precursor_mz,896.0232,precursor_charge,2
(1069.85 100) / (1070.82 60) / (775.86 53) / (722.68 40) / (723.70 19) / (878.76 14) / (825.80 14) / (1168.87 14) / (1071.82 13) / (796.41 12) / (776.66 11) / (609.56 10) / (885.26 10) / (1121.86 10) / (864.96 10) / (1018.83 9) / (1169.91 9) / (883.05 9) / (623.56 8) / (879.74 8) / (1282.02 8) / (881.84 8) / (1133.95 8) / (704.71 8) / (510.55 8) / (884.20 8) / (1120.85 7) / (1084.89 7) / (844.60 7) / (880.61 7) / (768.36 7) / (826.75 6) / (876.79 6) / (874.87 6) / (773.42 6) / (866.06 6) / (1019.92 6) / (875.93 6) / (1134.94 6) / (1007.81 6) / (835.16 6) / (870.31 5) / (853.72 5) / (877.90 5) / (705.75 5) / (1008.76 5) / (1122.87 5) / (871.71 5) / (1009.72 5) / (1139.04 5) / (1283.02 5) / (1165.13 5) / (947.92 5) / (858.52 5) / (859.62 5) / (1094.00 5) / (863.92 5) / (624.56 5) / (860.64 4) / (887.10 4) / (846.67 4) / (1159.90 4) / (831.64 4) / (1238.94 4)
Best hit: LSPVILVPGAGGNQLEVK [90%]
Mods: none
Monoisotopic mass: 1790.0302 Da
Mass error: +0.9 ppm
Intensity explained: 44%
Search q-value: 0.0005
Residues the ladder does not order: L1-S2, P3-I5, P8-G9, G11-K18
Peak assignments:
* 1069.85 = y11
* 1070.82 = y11 isotope
* 722.68 = b7
* 723.70 = b7 isotope
* 1168.87 = y12
* 796.41 = y16^2
* 1169.91 = y12 isotope
* 623.56 = b6
* 704.71 = b7-H2O
* 510.55 = b5
* 844.60 = y8
* 876.79 = b9
* 947.92 = b10
* 624.56 = b6 isotope

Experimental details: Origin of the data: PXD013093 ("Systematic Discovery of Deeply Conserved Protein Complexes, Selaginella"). Species: Selaginella moellendorffii. Recorded for this sample: run type: fraction series; material: green tissue; extract: native protein extract, size exclusion chromatography; fraction: SEC fraction 23. Proteolysis: trypsin. Source instrument: Orbitrap Fusion Lumos. Fragment m/z values are accurate only to about 0.5.